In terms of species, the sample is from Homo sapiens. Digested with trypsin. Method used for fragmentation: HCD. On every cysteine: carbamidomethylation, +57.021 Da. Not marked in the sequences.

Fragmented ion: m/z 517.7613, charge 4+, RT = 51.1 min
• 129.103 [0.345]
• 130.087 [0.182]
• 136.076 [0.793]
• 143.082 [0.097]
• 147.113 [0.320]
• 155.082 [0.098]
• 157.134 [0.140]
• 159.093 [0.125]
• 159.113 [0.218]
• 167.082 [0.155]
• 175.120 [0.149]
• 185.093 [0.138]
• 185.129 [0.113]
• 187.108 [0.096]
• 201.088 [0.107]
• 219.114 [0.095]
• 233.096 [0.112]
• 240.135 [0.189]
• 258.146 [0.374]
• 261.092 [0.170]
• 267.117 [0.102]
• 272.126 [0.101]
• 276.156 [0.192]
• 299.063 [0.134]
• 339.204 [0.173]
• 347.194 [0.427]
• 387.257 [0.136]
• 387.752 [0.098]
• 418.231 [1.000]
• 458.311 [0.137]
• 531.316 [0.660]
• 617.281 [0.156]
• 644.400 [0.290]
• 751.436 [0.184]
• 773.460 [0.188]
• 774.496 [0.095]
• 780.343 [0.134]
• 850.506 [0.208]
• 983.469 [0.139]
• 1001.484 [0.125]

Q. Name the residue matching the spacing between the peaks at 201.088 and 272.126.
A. gap=71.038; residue=alanine (A); residue mass=71.037

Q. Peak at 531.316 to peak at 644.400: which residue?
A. gap=113.084; residue=leucine or isoleucine (L/I); residue mass=113.084

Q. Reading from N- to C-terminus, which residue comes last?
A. Lysine, i.e. K.

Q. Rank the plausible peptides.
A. EAAIKEETEYMELLAAEK [99%]

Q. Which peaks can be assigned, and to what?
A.
418.231,y(4)
136.076,imm(Y)
531.316,y(5)
347.194,y(3)
258.146,y(2)-H2O
129.103,y(1)-H2O
147.113,y(1)
644.400,y(6)
276.156,y(2)
130.087,y(1)-NH3
261.092,int ME
157.134,int AI-CO
983.469,b(9)-H2O
1001.484,b(9)
185.129,int AI
233.096,int ME-CO
201.088,b(2)
272.126,b(3)
143.082,int AA